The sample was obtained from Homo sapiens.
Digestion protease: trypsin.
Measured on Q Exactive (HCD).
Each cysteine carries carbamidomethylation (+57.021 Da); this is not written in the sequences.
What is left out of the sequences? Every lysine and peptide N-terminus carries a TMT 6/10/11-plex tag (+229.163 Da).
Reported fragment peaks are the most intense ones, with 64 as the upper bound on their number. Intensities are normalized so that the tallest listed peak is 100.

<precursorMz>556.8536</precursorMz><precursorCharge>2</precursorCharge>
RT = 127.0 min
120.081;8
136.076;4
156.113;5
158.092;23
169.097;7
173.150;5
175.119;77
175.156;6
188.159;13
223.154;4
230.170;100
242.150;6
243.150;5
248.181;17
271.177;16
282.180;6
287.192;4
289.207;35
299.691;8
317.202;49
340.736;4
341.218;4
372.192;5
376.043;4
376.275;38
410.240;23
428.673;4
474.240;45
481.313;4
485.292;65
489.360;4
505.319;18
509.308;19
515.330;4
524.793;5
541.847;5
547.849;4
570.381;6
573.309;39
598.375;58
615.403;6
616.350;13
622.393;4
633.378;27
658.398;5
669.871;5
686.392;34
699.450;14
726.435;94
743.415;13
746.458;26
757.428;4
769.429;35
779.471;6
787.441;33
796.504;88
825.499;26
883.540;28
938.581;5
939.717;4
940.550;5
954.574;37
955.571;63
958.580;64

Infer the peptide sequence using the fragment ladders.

The precursor at m/z 556.8536 with charge 2+ has a neutral mass of 1111.693 Da.

The y series goes from the C-terminus, and its starting value is water plus a proton (19.018):
y1 175.119: +156.101 = R
y ion 515.330: +340.211 = unidentified residues
y ion 699.450: +184.120 = a gap consistent with A + L/I
y ion 796.504: +97.054 = P
Beyond the last y ion, up to the whole peptide (MH+): 316.20 = S with the terminal +229.16

b-ion series, N-terminus onward, starting at 1.007 (a proton):
b1 317.202: +316.195 = S with the terminal +229.16
b3 485.292: +168.090 = a gap consistent with A + P
b4 598.375: +113.083 = L/I
b5 726.435: +128.060 = Q
b6 825.499: +99.064 = V
b7 938.581: +113.082 = L/I
Remainder from the last b ion to MH+ minus water: 156.11 = R

Given the precursor mass, the b ion at 485.292 and the y ion at 699.450 break bonds that are 71.03 apart: A

For the matched peptide, SPALQVLR, the calculated mass is 1111.692 Da. The masses do not tell L from I, so that choice is not read from the ladders.

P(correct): 0.99
Matched peaks: 175.119 -> y1+ | 515.330 -> y4+ | 699.450 -> y6+ | 796.504 -> y7+ | 317.202 -> b1+ | 485.292 -> b3+ | 598.375 -> b4+ | 726.435 -> b5+ | 825.499 -> b6+ | 938.581 -> b7+ | 158.092 -> y1-NH3+ | 271.177 -> y2-NH3+ | 779.471 -> y7-NH3+ | 289.207 -> a1+ | 570.381 -> a4+ | 547.849 -> precursor-H2O++ | 169.097 -> internal PA | 242.150 -> internal LQ | 282.180 -> internal PAL | 341.218 -> internal LQV | 410.240 -> internal PALQ | 509.308 -> internal PALQV | 622.393 -> internal PALQVL | 230.170 -> intact tag
Probably co-isolated: EDVITHLQEK, charge 3, m/z 557.32; its peaks: 376.275 -> y1+ | 474.240 -> b2+ | 505.319 -> y2+ | 573.309 -> b3+ | 633.378 -> y3+ | 686.392 -> b4+ | 746.458 -> y4+ | 787.441 -> b5+